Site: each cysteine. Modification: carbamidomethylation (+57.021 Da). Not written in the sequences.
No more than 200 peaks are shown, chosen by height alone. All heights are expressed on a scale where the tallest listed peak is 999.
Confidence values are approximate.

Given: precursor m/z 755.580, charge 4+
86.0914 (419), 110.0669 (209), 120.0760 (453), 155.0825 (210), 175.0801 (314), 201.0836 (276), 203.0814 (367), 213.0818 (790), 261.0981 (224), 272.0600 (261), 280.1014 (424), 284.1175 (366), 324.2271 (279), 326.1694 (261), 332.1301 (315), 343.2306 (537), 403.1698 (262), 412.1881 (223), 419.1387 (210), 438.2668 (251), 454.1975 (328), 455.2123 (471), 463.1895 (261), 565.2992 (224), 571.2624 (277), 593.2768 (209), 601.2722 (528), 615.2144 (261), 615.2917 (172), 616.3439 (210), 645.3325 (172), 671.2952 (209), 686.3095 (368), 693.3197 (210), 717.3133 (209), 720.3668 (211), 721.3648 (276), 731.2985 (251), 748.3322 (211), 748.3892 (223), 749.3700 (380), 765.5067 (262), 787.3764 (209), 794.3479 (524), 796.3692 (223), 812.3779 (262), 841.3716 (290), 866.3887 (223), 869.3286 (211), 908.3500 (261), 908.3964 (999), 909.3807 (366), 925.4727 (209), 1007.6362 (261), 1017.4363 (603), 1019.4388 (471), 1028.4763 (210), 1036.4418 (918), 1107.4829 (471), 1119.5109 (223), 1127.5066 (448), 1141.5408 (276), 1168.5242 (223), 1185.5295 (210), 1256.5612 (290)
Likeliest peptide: MAEAGFIHCPTENEPDLAQCFFCFK
Match probability: 0.90
Alternatives: nothing close
Protein's organism: Homo sapiens | Observed mass: 3018.291 Da | Residues the ladder does not order: M1-A2, G5-C9, P10-E14, P15-L17, C20-F21, F22-K25
Fragment ions:
- 203.0814: b2
- 332.1301: b3
- 403.1698: b4
- 601.2722: y4
- 615.2144: int CFFC
- 794.3479: b14^2+
- 908.3964: y6
- 1017.4363: b9
- 1019.4388: y7-NH3
- 1036.4418: y7
- 1107.4829: y8

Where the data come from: organism=Homo sapiens. Experimental condition: strain: 414C2 induced pluripotent stem cell line; material: cells. Proteins were digested with trypsin. Tandem mass spectra were obtained on TripleTOF 5600.